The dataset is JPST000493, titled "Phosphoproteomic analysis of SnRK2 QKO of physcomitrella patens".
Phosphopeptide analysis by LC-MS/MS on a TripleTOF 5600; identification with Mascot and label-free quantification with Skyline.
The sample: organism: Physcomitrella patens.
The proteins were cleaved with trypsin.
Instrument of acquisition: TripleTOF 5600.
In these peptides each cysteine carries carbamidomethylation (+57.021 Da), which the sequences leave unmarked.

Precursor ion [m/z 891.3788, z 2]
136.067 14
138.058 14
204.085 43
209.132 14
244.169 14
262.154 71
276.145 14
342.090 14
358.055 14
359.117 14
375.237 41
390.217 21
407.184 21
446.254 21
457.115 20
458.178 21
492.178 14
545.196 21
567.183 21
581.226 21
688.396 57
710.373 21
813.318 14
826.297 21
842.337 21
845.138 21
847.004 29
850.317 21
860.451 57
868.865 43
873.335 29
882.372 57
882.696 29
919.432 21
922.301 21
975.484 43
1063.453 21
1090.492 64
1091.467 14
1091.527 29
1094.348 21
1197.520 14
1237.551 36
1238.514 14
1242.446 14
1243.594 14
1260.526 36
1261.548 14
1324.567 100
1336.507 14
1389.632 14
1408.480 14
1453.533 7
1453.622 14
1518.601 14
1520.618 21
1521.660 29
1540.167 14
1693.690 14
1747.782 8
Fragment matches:
y2 +SR	262.15
y3 +I	375.24
y6 +ELA	688.40
y8 +GD	860.45
y9 +D	975.48
y10 +D	1090.49
y11 +M(ox)	1237.55
y12 +S	1324.57
y13 +E	1453.62
b8	922.30
b10 +GD	1094.35
b12 +EL	1336.51
b14 +AI	1520.62
precursor-H2O²⁺	882.37
Peptide call: VDNESM(ox)DDGDELAISR, 0.99
PTMs: oxidation on M6
Intensity explained: 41%
Neutral mass: 1780.743 Da